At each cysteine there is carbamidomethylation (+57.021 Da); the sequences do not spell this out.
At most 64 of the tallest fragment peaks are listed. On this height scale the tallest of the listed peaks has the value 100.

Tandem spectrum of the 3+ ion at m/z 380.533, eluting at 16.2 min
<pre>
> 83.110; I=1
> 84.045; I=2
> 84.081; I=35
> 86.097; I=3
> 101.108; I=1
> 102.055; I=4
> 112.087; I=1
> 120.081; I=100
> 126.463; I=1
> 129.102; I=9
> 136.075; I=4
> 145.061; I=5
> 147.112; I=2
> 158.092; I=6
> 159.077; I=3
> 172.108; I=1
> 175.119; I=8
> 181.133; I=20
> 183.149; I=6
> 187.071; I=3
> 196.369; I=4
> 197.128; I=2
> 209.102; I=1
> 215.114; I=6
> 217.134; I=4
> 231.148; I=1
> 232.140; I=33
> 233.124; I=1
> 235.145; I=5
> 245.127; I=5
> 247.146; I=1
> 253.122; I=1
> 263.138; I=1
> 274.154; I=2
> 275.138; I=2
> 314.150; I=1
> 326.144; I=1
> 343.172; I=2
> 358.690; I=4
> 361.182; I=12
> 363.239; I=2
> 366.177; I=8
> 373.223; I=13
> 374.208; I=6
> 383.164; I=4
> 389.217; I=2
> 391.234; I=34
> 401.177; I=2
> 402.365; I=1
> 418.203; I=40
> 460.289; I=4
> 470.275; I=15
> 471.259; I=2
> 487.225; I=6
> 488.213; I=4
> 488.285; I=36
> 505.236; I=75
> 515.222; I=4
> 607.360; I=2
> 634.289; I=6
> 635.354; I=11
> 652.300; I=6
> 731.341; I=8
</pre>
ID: KYVPFSGEGR
How sure: near certain
Competing matches: none
PTMs: none | Molecular formula: C52H78N14O15 | From protein: UBX domain-containing protein 1 (SMACR_03176, A0A8S8ZYP6) | Residues the ladder does not order: K1-V3
Annotated peaks: 84.05 [Imm-E-H2O], 84.08 [Imm-K-NH3], 101.11 [a1], 102.06 [Imm-E], 112.09 [Imm-R-NH3], 120.08 [Imm-F], 136.08 [Imm-Y], 145.06 [int. SG], 158.09 [y1-NH3], 159.08 [int. GE-CO], 175.12 [y1], 187.07 [int. GE], 197.13 [int. VP], 215.11 [y2-NH3], 217.13 [int. PF-CO], 232.14 [y2], 235.15 [int. YV-CO], 245.13 [int. PF], 253.12 [y5++], 263.14 [int. YV], 274.15 [b2-H2O], 275.14 [b2-NH3], 343.17 [y3-H2O], 361.18 [y3], 363.24 [a3], 366.18 [y7-H2O++], 373.22 [b3-H2O], 374.21 [b3-NH3], 391.23 [b3], 401.18 [y4-NH3], 418.20 [y4], 460.29 [a4], 470.28 [b4-H2O], 471.26 [b4-NH3], 487.23 [y5-H2O], 488.21 [y5-NH3], 488.29 [b4], 505.24 [y5], 607.36 [a5], 634.29 [y6-H2O], 635.35 [b5], 652.30 [y6], 731.34 [y7-H2O]

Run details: Sample species: Sordaria macrospora. Proteolysis was carried out with trypsin.